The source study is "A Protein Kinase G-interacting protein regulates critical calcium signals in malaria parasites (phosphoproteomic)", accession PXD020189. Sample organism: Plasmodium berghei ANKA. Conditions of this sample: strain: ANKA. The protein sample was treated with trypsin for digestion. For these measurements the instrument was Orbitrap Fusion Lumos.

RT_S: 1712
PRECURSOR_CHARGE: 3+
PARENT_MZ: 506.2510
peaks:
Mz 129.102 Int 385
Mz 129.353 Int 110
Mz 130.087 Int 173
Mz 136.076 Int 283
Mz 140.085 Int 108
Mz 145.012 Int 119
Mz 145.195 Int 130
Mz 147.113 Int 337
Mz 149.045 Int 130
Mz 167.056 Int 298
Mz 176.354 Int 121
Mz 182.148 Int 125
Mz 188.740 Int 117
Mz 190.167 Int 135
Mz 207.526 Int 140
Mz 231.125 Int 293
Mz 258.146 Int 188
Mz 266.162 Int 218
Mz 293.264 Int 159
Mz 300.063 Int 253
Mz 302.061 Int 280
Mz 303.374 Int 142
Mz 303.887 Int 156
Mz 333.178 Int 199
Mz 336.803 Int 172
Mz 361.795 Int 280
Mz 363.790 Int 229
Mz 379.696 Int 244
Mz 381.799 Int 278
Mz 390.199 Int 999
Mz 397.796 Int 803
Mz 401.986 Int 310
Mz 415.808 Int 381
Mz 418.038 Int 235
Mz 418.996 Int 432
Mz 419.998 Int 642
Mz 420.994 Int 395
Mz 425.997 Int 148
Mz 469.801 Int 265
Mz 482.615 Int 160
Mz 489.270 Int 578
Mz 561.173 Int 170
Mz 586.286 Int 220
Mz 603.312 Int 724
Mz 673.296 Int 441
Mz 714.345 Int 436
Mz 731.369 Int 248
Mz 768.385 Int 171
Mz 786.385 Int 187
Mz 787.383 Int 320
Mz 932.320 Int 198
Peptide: KHYDELQNVGGEK (confidence 0.99)
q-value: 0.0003; Protein match: Structural maintenance of chromosomes protein (PBANKA_1108700, A0A509ALR5); Position in protein: 919-931
Fragment matches:
y1: 147.113
y3: 333.178
y4: 390.199
y5: 489.270
y6: 603.312
y7: 731.369
b2: 266.162
b5: 673.296
b6: 786.385
y1-H2O: 129.102
y1-NH3: 130.087
y2-H2O: 258.146
y6-NH3: 586.286
y7-NH3: 714.345
immonium Y: 136.076